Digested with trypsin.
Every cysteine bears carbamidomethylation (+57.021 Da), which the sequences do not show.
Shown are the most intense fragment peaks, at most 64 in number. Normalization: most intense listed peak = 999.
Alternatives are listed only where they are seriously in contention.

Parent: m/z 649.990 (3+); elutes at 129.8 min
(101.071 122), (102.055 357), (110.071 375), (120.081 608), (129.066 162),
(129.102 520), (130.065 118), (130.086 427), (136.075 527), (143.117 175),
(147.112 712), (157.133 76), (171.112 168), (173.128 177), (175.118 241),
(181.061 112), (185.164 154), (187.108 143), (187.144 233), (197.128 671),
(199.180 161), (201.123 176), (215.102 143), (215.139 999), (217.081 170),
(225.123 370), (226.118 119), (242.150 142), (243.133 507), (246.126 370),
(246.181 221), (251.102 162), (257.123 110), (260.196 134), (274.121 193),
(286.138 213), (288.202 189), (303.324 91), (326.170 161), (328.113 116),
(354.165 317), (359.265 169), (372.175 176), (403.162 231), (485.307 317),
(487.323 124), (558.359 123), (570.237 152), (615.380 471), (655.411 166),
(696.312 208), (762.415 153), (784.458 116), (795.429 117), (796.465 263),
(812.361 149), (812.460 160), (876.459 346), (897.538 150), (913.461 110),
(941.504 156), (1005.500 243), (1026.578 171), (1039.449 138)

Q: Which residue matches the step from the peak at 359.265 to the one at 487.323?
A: The gap is 128.058, which matches glutamine (Q), residue mass 128.059.

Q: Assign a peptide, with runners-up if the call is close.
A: EIELEDTLENM(ox)GAQLVK (prob. 0.99)

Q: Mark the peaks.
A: 147.112 is y1+; 246.181 is y2+; 359.265 is y3+; 487.323 is y4+; 558.359 is y5+; 615.380 is y6+; 762.415 is y7+; 876.459 is y8+; 1005.500 is y9+; 243.133 is b2+; 372.175 is b3+; 129.102 is y1-H2O+; 130.086 is y1-NH3+; 812.460 is y8-CH4SO+; 941.504 is y9-CH4SO+; 225.123 is b2-H2O+; 354.165 is b3-H2O+; 812.361 is b7-H2O+; 102.055 is a1+; 215.139 is a2+; 257.123 is int. GAQ; 101.071 is imm(Q)

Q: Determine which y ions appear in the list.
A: y1, y2, y3, y4, y5, y6, y7, y8 and y9.